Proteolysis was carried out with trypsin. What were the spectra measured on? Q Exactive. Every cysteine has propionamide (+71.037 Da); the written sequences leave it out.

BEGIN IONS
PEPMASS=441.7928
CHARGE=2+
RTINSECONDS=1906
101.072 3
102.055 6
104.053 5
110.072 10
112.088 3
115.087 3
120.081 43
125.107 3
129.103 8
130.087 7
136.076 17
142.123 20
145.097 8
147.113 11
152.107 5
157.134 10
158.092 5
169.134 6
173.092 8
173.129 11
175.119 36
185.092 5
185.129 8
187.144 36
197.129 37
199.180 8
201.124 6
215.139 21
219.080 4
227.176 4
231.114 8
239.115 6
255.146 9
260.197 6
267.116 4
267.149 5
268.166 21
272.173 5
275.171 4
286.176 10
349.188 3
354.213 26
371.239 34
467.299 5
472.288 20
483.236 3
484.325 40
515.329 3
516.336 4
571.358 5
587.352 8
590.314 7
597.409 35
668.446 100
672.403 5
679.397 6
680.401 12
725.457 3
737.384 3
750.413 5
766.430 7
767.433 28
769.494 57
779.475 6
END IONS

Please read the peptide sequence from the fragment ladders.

At charge 2+, a precursor m/z of 441.7928 gives a neutral mass of 881.571 Da.

y series, read from the C-terminus, starting from water plus a proton (19.018):
y1 175.119: +156.101 = R
y3 371.239: +196.120 = possibly P + V (order not shown)
y4 484.325: +113.086 = L/I
y5 597.409: +113.084 = L/I
y6 668.446: +71.037 = A
y7 769.494: +101.048 = T
Step from the final y ion to the whole peptide (MH+): 113.08 = L/I

b ladder, starting at 1.007 for a proton, read from the N-terminus:
b2 215.139: +214.132 = possibly L/I + T (order not shown)
b3 286.176: +71.037 = A

From these steps alone: LTALL[196.120 Da]R. L stands for leucine or isoleucine, which have the same mass.

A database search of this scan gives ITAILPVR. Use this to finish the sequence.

196.120 = PV (calculated 196.121)
Calculated mass 881.570 Da; observed 881.571 Da.

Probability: 99%
Identified fragments:
- 175.119: y1+ +R
- 371.239: y3+ +PV
- 484.325: y4+ +L
- 597.409: y5+ +I
- 668.446: y6+ +A
- 769.494: y7+ +T
- 215.139: b2+ +IT
- 286.176: b3+ +A
- 158.092: y1-NH3+
- 354.213: y3-NH3+
- 467.299: y4-NH3+
- 197.129: b2-H2O+
- 268.166: b3-H2O+
- 187.144: a2+
- 145.097: internal TA-CO
- 157.134: internal AI-CO
- 173.092: internal TA
- 185.129: internal AI
- 199.180: internal IL-CO
- 227.176: internal IL
- 112.088: Imm-R-NH3